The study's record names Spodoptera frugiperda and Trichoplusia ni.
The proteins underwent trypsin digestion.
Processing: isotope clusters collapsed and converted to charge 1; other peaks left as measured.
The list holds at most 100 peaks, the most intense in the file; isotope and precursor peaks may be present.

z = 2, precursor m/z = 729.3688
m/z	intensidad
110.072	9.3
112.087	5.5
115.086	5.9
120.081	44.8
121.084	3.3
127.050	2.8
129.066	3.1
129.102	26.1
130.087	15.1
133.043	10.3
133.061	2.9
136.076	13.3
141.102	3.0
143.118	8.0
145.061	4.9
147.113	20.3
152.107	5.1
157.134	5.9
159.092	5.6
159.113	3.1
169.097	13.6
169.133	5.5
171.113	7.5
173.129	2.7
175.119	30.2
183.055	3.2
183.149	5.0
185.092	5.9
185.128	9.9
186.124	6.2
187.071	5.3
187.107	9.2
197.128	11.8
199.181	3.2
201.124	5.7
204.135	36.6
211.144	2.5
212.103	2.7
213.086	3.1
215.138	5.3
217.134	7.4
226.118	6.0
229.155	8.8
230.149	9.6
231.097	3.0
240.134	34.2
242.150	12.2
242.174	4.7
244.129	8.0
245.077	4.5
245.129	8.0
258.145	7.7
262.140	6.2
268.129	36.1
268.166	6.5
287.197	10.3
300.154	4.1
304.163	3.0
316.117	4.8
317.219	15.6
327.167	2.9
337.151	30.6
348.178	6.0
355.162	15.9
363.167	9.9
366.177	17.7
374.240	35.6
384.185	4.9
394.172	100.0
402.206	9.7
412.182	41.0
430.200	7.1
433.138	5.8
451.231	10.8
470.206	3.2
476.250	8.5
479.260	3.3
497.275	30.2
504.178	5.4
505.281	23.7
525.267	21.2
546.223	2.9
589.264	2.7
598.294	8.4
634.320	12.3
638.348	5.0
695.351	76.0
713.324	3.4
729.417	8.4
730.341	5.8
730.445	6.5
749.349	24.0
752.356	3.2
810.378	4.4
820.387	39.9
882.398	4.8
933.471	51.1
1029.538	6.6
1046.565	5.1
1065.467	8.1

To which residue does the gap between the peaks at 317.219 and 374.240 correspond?
The gap is 57.021, which matches glycine (G), residue mass 57.021.

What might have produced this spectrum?
(-17.03)-QGVSGILADEMGLGK - 99%

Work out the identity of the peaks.
internal-SG-H2O at 127.05; y1-H2O at 129.10; y1-NH3 at 130.09; internal-GI-CO at 143.12; internal-SG at 145.06; y1 at 147.11; internal-LA-CO at 157.13; internal-GI at 171.11; internal-LA at 185.13; y2-H2O at 186.12; internal-AD at 187.07; y2-NH3 at 187.11; y2 at 204.14; internal-GVS-H2O at 226.12; a3 at 240.13; internal-GVS at 244.13; internal-DE at 245.08; internal-SGI at 258.15; b3 at 268.13; internal-LAD at 300.15; y3 at 317.22; a4 at 327.17; b4-H2O at 337.15; b4 at 355.16; y7-H2O²⁺ at 366.18; y4 at 374.24; a5 at 384.19; b5-H2O at 394.17; b5 at 412.18; internal-DEMG at 433.14; a6 at 497.28; y5 at 505.28; b6 at 525.27; y6 at 634.32; b7 at 638.35; y7 at 749.35; y8 at 820.39; y9 at 933.47; y10-NH3 at 1029.54; y10 at 1046.57